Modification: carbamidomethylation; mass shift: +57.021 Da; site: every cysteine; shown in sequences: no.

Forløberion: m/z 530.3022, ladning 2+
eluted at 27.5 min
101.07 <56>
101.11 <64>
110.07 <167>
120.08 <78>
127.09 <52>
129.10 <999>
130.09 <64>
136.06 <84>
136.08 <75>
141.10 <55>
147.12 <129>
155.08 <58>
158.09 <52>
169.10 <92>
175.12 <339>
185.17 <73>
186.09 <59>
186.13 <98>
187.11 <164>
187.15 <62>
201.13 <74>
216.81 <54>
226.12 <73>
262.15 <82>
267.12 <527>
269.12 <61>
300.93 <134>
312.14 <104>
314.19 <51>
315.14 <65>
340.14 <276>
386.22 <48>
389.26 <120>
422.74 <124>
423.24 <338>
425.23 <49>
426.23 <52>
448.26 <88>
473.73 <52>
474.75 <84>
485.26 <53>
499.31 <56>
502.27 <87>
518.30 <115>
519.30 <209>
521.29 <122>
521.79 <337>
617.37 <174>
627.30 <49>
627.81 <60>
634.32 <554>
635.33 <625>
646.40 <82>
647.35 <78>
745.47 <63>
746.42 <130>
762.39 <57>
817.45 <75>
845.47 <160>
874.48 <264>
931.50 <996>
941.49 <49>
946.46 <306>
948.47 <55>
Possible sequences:
  KGGAEVETLR: 99%
Monoisotopic mass: 1058.5720 Da; Matched intensity: 32%; Bond coverage: 8 of 9; Organism: Brochothrix thermosphacta
Identified fragments:
101.07 <56> <n/a>
101.11 <64> <a1>
110.07 <167> <n/a>
120.08 <78> <n/a>
127.09 <52> <n/a>
129.10 <999> <n/a>
130.09 <64> <n/a>
136.06 <84> <n/a>
136.08 <75> <n/a>
141.10 <55> <n/a>
147.12 <129> <n/a>
155.08 <58> <n/a>
158.09 <52> <y1-NH3>
169.10 <92> <b2-NH3>
175.12 <339> <y1>
185.17 <73> <n/a>
186.09 <59> <internal GGA>
186.13 <98> <b2>
187.11 <164> <n/a>
187.15 <62> <n/a>
201.13 <74> <n/a>
216.81 <54> <n/a>
226.12 <73> <b3-NH3>
262.15 <82> <n/a>
267.12 <527> <n/a>
269.12 <61> <n/a>
300.93 <134> <n/a>
312.14 <104> <n/a>
314.19 <51> <b4>
315.14 <65> <internal GGAE>
340.14 <276> <n/a>
386.22 <48> <n/a>
389.26 <120> <y3>
422.74 <124> <n/a>
423.24 <338> <n/a>
425.23 <49> <n/a>
426.23 <52> <n/a>
448.26 <88> <n/a>
473.73 <52> <n/a>
474.75 <84> <n/a>
485.26 <53> <n/a>
499.31 <56> <n/a>
502.27 <87> <n/a>
518.30 <115> <y4>
519.30 <209> <n/a>
521.29 <122> <precursor-H2O²⁺>
521.79 <337> <precursor-NH3²⁺>
617.37 <174> <y5>
627.30 <49> <n/a>
627.81 <60> <n/a>
634.32 <554> <n/a>
635.33 <625> <n/a>
646.40 <82> <n/a>
647.35 <78> <n/a>
745.47 <63> <n/a>
746.42 <130> <y6>
762.39 <57> <n/a>
817.45 <75> <y7>
845.47 <160> <n/a>
874.48 <264> <y8>
931.50 <996> <y9>
941.49 <49> <n/a>
946.46 <306> <n/a>
948.47 <55> <n/a>

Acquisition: Recorded for this sample: material: bacterial cells; medium: meat simulation medium; time: exponential growth phase. The proteins were cleaved with trypsin. Fragmentation: HCD; instrument: Q Exactive HF-X.